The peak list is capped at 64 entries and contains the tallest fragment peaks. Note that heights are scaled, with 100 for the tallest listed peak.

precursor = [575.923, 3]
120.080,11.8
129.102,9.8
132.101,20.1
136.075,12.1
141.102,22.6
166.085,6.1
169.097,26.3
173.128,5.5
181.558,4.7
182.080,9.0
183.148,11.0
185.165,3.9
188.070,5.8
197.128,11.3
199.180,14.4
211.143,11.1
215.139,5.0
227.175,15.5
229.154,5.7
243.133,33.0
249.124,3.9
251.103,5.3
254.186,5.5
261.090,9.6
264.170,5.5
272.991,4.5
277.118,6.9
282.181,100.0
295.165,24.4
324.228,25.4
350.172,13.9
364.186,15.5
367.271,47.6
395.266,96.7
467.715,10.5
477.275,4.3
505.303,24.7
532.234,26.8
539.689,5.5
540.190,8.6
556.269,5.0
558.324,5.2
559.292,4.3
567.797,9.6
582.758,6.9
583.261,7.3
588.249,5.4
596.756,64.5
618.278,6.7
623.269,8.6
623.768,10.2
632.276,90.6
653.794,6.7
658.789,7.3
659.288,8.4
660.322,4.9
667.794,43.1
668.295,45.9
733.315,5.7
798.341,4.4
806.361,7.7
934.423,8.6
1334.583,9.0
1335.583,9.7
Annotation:
mz,ion
132.101,y1
556.269,b4
806.361,b6
934.423,b7
467.715,b7²⁺
532.234,b8²⁺
596.756,b9²⁺
632.276,b10²⁺
1334.583,b11
667.794,b11²⁺
733.315,b12²⁺
243.133,y2-H2O
588.249,b9-NH3²⁺
623.269,b10-H2O²⁺
623.768,b10-NH3²⁺
658.789,b11-H2O²⁺
120.080,imm F
136.075,imm Y
659.288,b11-H2O²⁺ isotope
668.295,b11²⁺ isotope
1335.583,b11 isotope
Proposed sequence: FRDHSYQEEAAMEL (99%)
Mods: none
Chemical formula: C74H108N20O26S
Cleavages seen: 9 of 13
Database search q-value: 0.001
From protein: Myelin-oligodendrocyte glycoprotein (MOG, Q16653)
Precursor neutral mass: 1724.747 Da
Residues the ladder does not order: F1-H4, S5-Y6

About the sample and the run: The sample derives from Homo sapiens. The peptides come from proteins digested with chymotrypsin. Mass spectrometer Orbitrap Eclipse, fragmentation HCD.